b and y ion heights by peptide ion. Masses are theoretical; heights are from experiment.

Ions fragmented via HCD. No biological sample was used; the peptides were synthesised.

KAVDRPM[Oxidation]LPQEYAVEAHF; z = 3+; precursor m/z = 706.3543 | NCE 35
    166.09: 29 = y1
    200.14: 11 = b2
    299.21: 4 = b3
    303.15: 100 = y2
    374.18: 30 = y3
    407.72: 11 = b7++
    414.23: 5 = b4
    464.26: 12 = b8++
    503.22: 21 = y4
    512.78: 5 = b9++
    570.34: 9 = b5
    576.81: 11 = b10++
    602.29: 14 = y5
    641.33: 21 = b11++
    673.33: 20 = y6
    722.87: 11 = b12++
    758.38: 27 = b13++
    807.92: 5 = b14++
    814.42: 4 = b7
    836.39: 12 = y7
    872.44: 4 = b15++
    927.51: 14 = b8
    959.46: 7 = y16++
    965.44: 7 = y8
    994.98: 9 = y17++
    1190.55: 5 = y10

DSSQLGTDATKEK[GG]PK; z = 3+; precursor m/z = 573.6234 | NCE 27
    203.07: 14 = b2
    244.17: 6 = y2
    418.16: 6 = b4
    458.27: 4 = y7++
    486.30: 2 = y3
    515.78: 5 = y8++
    531.24: 5 = b5
    566.30: 6 = y9++
    594.81: 100 = y10++
    615.35: 4 = y4
    651.36: 87 = y11++
    715.39: 19 = y12++
    743.44: 3 = y5
    758.90: 49 = y13++
    802.42: 1 = y14++
    844.49: 3 = y6
    915.53: 2 = y7
    1030.55: 2 = y8
    1188.62: 2 = y10

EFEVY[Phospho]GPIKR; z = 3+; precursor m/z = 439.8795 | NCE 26
    175.12: 15 = y1
    257.18: 2 = y4++
    277.12: 6 = b2
    285.69: 10 = y5++
    303.21: 12 = y2
    407.20: 100 = y6++
    456.74: 83 = y7++
    513.35: 8 = y4
    521.26: 23 = y8++
    570.37: 17 = y5
    594.79: 5 = y9++
    813.40: 12 = y6

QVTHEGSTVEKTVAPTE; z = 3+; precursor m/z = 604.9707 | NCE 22
    148.06: 94 = y1
    228.13: 4 = b2
    249.11: 12 = y2
    346.16: 84 = y3
    417.20: 24 = y4
    420.70: 6 = b8++
    487.26: 2 = y9++
    516.27: 8 = y5
    534.75: 4 = b10++
    581.30: 4 = y11++
    595.28: 4 = b5
    649.32: 4 = b12++
    698.86: 20 = b13++
    734.38: 100 = b14++
    745.41: 6 = y7
    782.90: 10 = b15++
    793.39: 8 = y15++
    840.38: 8 = b8
    874.45: 18 = y8
    939.45: 6 = b9
    1068.50: 8 = b10